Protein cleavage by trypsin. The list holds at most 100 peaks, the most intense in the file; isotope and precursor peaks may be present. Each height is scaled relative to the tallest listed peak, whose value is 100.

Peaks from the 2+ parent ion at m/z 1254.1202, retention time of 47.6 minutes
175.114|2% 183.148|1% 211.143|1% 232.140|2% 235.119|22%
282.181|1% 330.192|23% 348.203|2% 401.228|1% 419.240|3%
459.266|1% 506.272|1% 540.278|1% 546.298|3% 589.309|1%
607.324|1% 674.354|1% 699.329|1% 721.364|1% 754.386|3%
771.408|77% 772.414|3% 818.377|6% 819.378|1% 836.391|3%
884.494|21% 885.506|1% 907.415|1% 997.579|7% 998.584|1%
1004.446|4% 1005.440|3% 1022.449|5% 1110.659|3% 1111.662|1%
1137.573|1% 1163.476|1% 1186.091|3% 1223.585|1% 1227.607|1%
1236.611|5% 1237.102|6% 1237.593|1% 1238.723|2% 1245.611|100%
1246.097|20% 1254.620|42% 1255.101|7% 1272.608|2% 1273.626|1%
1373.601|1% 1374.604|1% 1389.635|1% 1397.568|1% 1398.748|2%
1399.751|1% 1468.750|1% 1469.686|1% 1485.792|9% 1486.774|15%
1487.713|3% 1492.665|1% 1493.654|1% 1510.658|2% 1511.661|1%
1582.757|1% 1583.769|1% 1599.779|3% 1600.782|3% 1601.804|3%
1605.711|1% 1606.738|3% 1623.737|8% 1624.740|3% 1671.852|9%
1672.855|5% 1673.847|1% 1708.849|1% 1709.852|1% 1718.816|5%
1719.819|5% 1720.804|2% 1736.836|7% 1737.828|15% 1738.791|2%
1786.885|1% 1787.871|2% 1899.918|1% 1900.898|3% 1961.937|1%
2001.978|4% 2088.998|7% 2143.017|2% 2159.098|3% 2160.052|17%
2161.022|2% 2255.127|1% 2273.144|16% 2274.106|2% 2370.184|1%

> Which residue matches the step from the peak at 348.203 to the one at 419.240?
For a gap of 71.037, the match is alanine (A), with residue mass 71.037.

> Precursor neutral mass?
Subtract 1.00728 from the m/z and multiply the result by 2: 2506.226 Da.

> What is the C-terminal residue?
Arginine, i.e. R.

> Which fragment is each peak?
y2 +GR: 232.140
y4 +QV: 459.266
y5 +S: 546.298
y6 +Q: 674.354
y7 +P: 771.408
y8 +I: 884.494
y9 +I: 997.579
y10 +L: 1110.659
y11 +Q: 1238.723
y12 +C[Carbamidomethyl]: 1398.748
y13 +S: 1485.792
y15 +AD: 1671.852
y16 +D: 1786.885
y17 +N: 1900.898
y18 +T: 2001.978
y19 +S: 2088.998
y20 +A: 2160.052
y21 +L: 2273.144
y22 +P: 2370.184
b2 +HP: 235.119
b3 +L: 348.203
b4 +A: 419.240
b5 +S: 506.272
b6 +T: 607.324
b7 +N: 721.364
b8 +D: 836.391
b9 +A: 907.415
b10 +D: 1022.449
b13 +SC[Carbamidomethyl]Q: 1397.568
b14 +L: 1510.658
b15 +I: 1623.737
b16 +I: 1736.836
b18 +PQ: 1961.937
y7-NH3: 754.386
y13-NH3: 1468.750
y20-NH3: 2143.017
y21-H2O: 2255.127
b3-H2O: 330.192
b4-H2O: 401.228
b6-H2O: 589.309
b8-H2O: 818.377
b10-H2O: 1004.446
b14-H2O: 1492.665
b14-NH3: 1493.654
b15-H2O: 1605.711
b15-NH3: 1606.738
b16-H2O: 1718.816
p-NH3++: 1245.611
internal-PL-CO: 183.148
internal-PL: 211.143
internal-PLA: 282.181
internal-PQSQV: 540.278
y7 iso1: 772.414
b8-H2O iso1: 819.378
y9 iso1: 998.584
y10 iso1: 1111.662
y12 iso1: 1399.751
b14 iso1: 1511.661
b15 iso1: 1624.740
y15 iso1: 1672.855
y15 iso2: 1673.847
b16-H2O iso1: 1719.819

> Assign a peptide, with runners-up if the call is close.
* HPLASTNDADSC[Carbamidomethyl]QLIIPQSQVGR [high, 99%]

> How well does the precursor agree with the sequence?
The error is +1.0 ppm relative to the theoretical m/z of 1254.1190.

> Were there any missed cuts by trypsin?
The peptide contains none.

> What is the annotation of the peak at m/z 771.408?
At m/z 771.408: y7, corresponding to the last 7 residues (PQSQVGR), charge 1+.